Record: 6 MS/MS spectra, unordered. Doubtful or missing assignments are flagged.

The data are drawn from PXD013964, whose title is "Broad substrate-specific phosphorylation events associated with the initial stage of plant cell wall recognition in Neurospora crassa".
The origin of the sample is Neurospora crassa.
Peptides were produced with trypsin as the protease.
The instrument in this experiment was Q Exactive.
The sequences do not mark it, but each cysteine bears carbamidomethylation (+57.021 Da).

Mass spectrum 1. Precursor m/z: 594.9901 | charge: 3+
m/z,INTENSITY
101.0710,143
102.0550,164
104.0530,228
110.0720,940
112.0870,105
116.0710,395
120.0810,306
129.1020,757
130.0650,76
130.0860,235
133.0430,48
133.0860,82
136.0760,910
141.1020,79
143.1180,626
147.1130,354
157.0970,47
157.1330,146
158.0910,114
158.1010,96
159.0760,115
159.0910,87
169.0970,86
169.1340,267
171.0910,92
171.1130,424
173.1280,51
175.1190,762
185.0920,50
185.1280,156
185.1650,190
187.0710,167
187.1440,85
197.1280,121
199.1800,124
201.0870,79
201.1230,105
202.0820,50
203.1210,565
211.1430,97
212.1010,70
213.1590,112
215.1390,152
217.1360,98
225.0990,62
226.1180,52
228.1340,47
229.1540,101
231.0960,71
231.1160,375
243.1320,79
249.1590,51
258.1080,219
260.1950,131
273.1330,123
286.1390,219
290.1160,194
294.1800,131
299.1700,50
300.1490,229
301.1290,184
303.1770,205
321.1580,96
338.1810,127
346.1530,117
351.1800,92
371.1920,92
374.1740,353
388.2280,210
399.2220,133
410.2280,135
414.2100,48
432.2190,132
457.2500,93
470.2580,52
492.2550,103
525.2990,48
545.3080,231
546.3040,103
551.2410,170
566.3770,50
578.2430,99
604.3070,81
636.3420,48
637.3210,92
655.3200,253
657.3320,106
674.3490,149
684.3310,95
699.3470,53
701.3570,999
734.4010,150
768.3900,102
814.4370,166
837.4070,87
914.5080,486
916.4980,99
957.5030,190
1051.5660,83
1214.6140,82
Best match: VADALVYHPAVSHYLK (very high, 98%)
Matched peaks:
ion	m/z
immonium H	110.0720
y1-H2O	129.1020
y1-NH3	130.0860
immonium Y	136.0760
a2	143.1180
y1	147.1130
b2	171.1130
int ADA	258.1080
y2	260.1950
b3	286.1390
int ADAL	371.1920
int DALV	399.2220
int HYL	414.2100
b5	470.2580
int PAVSH	492.2550
int PAVSHY	655.3200
y8	914.5080
y9	1051.5660
y10	1214.6140

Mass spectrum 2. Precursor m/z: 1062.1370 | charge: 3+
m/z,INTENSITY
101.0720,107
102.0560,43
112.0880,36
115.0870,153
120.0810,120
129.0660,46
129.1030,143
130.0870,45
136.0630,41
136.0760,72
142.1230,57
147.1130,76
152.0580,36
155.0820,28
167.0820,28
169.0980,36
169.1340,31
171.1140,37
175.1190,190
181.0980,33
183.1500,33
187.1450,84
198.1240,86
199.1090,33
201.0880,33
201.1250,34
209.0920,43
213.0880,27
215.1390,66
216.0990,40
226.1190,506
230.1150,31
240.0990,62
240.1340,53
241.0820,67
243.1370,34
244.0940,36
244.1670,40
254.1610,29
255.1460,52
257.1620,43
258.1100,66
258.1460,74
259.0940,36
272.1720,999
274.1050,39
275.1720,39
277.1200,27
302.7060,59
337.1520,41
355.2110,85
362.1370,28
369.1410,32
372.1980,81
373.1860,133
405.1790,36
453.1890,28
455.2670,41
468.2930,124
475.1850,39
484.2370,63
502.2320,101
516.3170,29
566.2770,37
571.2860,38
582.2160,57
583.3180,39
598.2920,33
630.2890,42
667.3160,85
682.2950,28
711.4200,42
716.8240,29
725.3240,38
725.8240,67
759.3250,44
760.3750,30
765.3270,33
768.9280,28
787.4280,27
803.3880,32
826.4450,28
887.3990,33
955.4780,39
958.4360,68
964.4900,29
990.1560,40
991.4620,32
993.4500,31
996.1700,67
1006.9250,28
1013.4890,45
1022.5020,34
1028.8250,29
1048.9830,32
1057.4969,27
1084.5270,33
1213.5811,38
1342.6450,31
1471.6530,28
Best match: LTPQFEQEQAGGSLEEEEEEDKDLT(+79.97)PR (very high, 99%)
Matched peaks:
ion	m/z
immonium Q	101.0720
immonium E	102.0560
immonium R-NH3	112.0880
immonium F	120.0810
y1	175.1190
a2	187.1450
b2	215.1390
int GSL-H2O	240.1340
y2-H2O	254.1610
y2-NH3	255.1460
int GSL	258.1460
y2	272.1720
y3-H3PO4	355.2110
int PQF	373.1860
int QFE	405.1790
y3	453.1890
y4-H3PO4	468.2930
int PQFE	502.2320
y4	566.2770
y5-H3PO4	583.3180
int PQFEQ	630.2890
y6-H3PO4	711.4200
y7-H3PO4	826.4450
y8-H3PO4	955.4780
y18-H3PO4 2+	993.4500
y17 2+	1006.9250
y19-H3PO4 2+	1057.4969
y9-H3PO4	1084.5270
y10-H3PO4	1213.5811
y12-H3PO4	1471.6530

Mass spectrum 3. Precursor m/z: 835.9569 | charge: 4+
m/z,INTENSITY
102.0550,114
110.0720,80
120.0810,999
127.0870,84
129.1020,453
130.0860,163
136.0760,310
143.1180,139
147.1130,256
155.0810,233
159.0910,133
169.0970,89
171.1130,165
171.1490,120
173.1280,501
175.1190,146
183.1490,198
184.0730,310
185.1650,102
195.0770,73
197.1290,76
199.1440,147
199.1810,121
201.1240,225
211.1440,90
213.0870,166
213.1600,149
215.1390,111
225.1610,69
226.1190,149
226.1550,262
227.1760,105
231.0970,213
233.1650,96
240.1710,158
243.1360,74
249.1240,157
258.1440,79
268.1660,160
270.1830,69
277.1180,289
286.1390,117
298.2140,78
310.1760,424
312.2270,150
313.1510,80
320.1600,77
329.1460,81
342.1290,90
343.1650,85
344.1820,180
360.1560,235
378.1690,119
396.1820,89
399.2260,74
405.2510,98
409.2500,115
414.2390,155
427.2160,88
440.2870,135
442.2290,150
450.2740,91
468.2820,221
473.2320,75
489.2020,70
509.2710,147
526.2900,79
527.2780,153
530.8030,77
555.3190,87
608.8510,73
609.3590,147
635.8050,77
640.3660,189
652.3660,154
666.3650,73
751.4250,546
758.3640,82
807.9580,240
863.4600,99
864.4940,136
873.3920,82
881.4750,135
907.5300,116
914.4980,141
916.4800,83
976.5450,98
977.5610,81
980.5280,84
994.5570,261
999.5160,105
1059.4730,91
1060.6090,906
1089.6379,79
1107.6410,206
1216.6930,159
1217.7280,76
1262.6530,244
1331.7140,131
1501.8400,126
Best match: SIGPIPAGSTLIFETELIGIDGVPKPESIVYK (high, 90%)
Matched peaks:
ion	m/z
immonium E	102.0550
immonium F	120.0810
int GP-CO	127.0870
y1-H2O	129.1020
y1-NH3	130.0860
immonium Y	136.0760
int IG-CO	143.1180
y1	147.1130
int GP	155.0810
int PA	169.0970
int IG	171.1130
a2	173.1280
int PI-CO	183.1490
int IV-CO	185.1650
int VP	197.1290
int LI-CO	199.1810
b2	201.1240
int PI	211.1440
int ET-H2O	213.0870
int IV	213.1600
int TL	215.1390
int PAG	226.1190
int PK	226.1550
int LI	227.1760
int ET	231.0970
int EL	243.1360
int FE-CO	249.1240
b3	258.1440
int IGP	268.1660
int FE	277.1180
int GID	286.1390
y2	310.1760
int PAGS	313.1510
int TEL	344.1820
int FET-H2O	360.1560
int FET	378.1690
int IGID	399.2260
y3	409.2500
int PESI	427.2160
a5	440.2870
int KPES	442.2290
b5-H2O	450.2740
b5	468.2820
int PESIV	526.2900
y9 2+	530.8030
y11 2+	608.8510
y5	609.3590
int PKPESI	652.3660
y12 2+	666.3650
y14 2+	751.4250
y15 2+	807.9580
b10-H2O	863.4600
y16 2+	864.4940
b10	881.4750
b11-H2O	976.5450
b11	994.5570
y9	1060.6090
b12-H2O	1089.6379
b12	1107.6410
y11	1216.6930
y12	1331.7140
y14	1501.8400

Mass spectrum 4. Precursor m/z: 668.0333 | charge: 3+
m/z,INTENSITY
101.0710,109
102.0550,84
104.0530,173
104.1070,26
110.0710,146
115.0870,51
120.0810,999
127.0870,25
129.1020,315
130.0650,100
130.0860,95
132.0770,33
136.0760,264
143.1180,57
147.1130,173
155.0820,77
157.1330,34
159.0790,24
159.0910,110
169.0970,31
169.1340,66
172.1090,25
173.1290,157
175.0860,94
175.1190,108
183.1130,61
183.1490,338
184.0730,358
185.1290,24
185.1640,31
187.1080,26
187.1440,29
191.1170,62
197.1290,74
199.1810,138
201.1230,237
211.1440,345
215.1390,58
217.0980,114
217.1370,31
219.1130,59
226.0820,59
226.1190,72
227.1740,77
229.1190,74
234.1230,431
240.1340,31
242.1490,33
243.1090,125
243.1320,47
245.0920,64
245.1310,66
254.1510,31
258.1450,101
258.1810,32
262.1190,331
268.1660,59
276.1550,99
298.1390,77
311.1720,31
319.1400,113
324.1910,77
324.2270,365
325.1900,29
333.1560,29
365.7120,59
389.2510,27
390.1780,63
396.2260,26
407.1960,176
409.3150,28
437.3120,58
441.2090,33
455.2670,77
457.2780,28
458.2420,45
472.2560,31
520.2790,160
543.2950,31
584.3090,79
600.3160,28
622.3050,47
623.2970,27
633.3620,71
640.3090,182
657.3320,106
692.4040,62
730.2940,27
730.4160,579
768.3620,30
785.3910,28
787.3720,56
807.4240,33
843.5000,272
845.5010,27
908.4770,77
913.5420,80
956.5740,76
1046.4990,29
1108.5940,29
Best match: NFGAGPLFNQILPLLMEK (very high, 99%)
Matched peaks:
ion	m/z
immonium Q	101.0710
immonium E	102.0550
immonium M	104.0530
immonium F	120.0810
int GP-CO	127.0870
y1-H2O	129.1020
y1-NH3	130.0860
y1	147.1130
int GP	155.0820
int PL-CO	183.1490
int IL-CO	199.1810
int PL	211.1440
int LM-CO	217.1370
int AGP	226.1190
int IL	227.1740
a2	234.1230
int QI	242.1490
int NQ	243.1090
b2-NH3	245.0920
int LM	245.1310
y2-H2O	258.1450
b2	262.1190
int GPL	268.1660
y2	276.1550
b3	319.1400
int ILP	324.2270
int FGAG	333.1560
y6 2+	365.7120
b4	390.1780
y3	407.1960
int ILPL	437.3120
int PLLM	455.2670
int PLFN	472.2560
y4	520.2790
int PLLME	584.3090
int PLFNQ	600.3160
y5	633.3620
b7-NH3	640.3090
b7	657.3320
y6	730.4160
b8-NH3	787.3720
y7	843.5000
y8	956.5740
b10	1046.4990

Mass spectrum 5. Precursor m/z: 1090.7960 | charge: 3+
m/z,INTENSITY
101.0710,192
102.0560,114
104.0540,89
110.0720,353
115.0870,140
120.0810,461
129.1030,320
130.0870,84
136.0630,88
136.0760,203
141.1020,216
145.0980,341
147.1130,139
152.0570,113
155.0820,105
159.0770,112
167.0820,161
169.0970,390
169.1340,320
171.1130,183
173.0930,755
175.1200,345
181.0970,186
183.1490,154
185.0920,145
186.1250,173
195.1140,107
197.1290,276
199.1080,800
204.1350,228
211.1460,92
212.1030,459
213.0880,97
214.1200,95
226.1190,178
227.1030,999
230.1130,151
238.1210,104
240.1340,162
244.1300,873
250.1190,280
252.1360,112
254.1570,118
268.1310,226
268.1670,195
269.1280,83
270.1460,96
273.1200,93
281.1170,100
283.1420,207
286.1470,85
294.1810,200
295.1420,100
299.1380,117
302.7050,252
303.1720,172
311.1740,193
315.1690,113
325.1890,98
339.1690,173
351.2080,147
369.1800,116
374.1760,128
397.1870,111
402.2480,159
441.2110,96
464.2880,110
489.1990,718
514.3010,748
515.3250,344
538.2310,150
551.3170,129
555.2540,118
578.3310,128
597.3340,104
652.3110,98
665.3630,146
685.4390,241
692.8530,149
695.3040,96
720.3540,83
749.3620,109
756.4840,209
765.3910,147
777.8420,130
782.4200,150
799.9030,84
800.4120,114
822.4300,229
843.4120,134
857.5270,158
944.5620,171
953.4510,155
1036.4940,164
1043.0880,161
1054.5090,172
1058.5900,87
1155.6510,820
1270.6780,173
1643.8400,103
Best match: QTT(+79.97)MMS(+79.97)NASDDTAIPEFDPNSTAGILVQR (very low, 35%) or QTT(+79.97)MMSNAS(+79.97)DDTAIPEFDPNSTAGILVQR (very low, 25%) or QTT(+79.97)MMSNASDDT(+79.97)AIPEFDPNSTAGILVQR (very low, 10%) or QTTMMS(+79.97)NAS(+79.97)DDTAIPEFDPNSTAGILVQR (very low, 10%)
Matched peaks, taking the likeliest candidate:
ion	m/z
a1	101.0710
immonium E	102.0560
immonium M	104.0540
immonium F	120.0810
y1	175.1200
b2-H2O	212.1030
b2-NH3	213.0880
b2	230.1130
int NAS	273.1200
y2-NH3	286.1470
int PNS	299.1380
y2	303.1720
int PEF	374.1760
y3	402.2480
int PEFD	489.1990
y4	515.3250
y11 2+	578.3310
y6	685.4390
y7	756.4840
y14-NH3 2+	765.3910
y15 2+	822.4300
y8	857.5270
y9	944.5620
y10	1058.5900
y11	1155.6510
y12	1270.6780
y15	1643.8400

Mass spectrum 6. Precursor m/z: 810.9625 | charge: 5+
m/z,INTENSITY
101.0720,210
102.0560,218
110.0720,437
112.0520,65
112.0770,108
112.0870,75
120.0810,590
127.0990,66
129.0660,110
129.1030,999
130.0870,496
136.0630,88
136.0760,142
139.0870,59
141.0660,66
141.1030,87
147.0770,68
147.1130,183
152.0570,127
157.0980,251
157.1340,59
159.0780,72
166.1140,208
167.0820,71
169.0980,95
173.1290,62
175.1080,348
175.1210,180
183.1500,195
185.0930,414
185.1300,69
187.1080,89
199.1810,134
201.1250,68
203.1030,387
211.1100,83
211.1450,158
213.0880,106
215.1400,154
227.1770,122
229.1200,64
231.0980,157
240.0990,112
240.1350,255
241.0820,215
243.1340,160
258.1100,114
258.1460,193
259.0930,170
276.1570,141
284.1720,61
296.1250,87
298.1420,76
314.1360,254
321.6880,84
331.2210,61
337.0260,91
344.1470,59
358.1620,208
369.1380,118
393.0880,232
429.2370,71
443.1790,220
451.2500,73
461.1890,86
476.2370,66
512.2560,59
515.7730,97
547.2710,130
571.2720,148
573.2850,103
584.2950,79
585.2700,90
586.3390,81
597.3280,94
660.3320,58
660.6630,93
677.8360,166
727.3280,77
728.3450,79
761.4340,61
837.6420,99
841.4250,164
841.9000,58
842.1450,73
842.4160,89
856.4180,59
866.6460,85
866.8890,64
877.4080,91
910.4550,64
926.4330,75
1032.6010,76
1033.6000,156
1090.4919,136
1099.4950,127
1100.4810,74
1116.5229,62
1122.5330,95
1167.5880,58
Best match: TTEEQPSEEKPLEEKPAEEETVHEDTSS(+79.97)EKAAEEK (very low, 20%) or TTEEQPSEEKPLEEKPAEEETVHEDTS(+79.97)SEKAAEEK (very low, 15%) or TTEEQPSEEKPLEEKPAEEET(+79.97)VHEDTSSEKAAEEK (very low, 10%) or TTEEQPSEEKPLEEKPAEEETVHEDT(+79.97)SSEKAAEEK (very low, 10%)
Matched peaks, taking the likeliest candidate:
ion	m/z
immonium Q	101.0720
immonium E	102.0560
immonium H	110.0720
y1-H2O	129.1030
y1-NH3	130.0870
y1	147.1130
a2	175.1080
b2-H2O	185.0930
b2	203.1030
y2-H2O	258.1460
y2	276.1570
int PAE	298.1420
b3-H2O	314.1360
b4-H2O	443.1790
b4	461.1890
y4	476.2370
y5	547.2710
int PSEEK	571.2720
int PLEEK	597.3280
b24 3+	926.4330
y20-H3PO4 2+	1099.4950